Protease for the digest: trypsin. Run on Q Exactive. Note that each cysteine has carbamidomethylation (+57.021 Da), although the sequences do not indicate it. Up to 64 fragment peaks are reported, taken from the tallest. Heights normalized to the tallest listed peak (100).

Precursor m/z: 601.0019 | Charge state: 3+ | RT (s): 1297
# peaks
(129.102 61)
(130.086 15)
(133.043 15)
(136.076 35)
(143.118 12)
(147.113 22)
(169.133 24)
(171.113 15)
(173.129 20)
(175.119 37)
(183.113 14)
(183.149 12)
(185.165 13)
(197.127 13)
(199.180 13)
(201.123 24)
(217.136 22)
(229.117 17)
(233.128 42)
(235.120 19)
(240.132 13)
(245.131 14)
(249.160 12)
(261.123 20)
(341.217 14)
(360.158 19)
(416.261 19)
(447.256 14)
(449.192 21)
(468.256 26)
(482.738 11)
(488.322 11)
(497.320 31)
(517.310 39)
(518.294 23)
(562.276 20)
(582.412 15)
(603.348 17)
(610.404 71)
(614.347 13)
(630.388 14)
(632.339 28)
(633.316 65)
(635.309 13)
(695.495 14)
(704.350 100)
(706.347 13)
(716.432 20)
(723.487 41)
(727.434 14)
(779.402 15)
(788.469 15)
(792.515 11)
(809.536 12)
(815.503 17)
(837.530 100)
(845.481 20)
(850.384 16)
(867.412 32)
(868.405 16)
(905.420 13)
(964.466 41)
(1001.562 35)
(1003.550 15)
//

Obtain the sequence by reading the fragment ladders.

Neutral mass 1799.984 Da (precursor m/z 601.0019, 3+).

Series: y; read from: C-terminus; start: water plus a proton (19.018):
y1 175.119: +156.101 = R
y3 449.192: +274.073 = tentatively C(+57.02) + N, order unknown
y4 562.276: +113.084 = L/I
y5 633.316: +71.040 = A
y6 704.350: +71.034 = A
y7 867.412: +163.062 = Y
y8 964.466: +97.054 = P
Delta mass, final y ion to intact peptide (MH+): 836.53 = a gap, not read here

b series, reading in from the N-terminus, initial value a proton (1.007):
b(n) 497.320: +496.313 = a gap, not read here
b(n) 610.404: +113.084 = L/I
b(n) 723.487: +113.083 = L/I
b(n) 837.530: +114.043 = N

Putting the steps together: [gap 496.313]LLNPYAAL[gap 274.073]R. This is not a full sequence. L stands for leucine or isoleucine, which have the same mass.

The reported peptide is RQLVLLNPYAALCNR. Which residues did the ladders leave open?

RQLV accounts for the 496.313 gap (calc. 496.312).
C[Carbamidomethyl]N accounts for the 274.073 gap (calc. 274.074).
Whole peptide: calculated 1799.983 Da, measured 1799.984.

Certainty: secure, 99%
Peak identities:
- 704.350: y(6)
- 837.530: b(7)
- 610.404: b(5)
- 633.316: y(5)
- 233.128: int. PY-CO
- 964.466: y(8)
- 723.487: b(6)
- 175.119: y(1)
- 136.076: immonium Y
- 867.412: y(7)
- 497.320: b(4)
- 449.192: y(3)
- 261.123: int. PY
- 562.276: y(4)
- 850.384: y(7)-NH3
- 582.412: a(5)
- 133.043: immonium C(cam)
- 695.495: a(6)
- 341.217: int. QLV
- 249.160: b(4) 2+
- 809.536: a(7)
- 482.738: y(8) 2+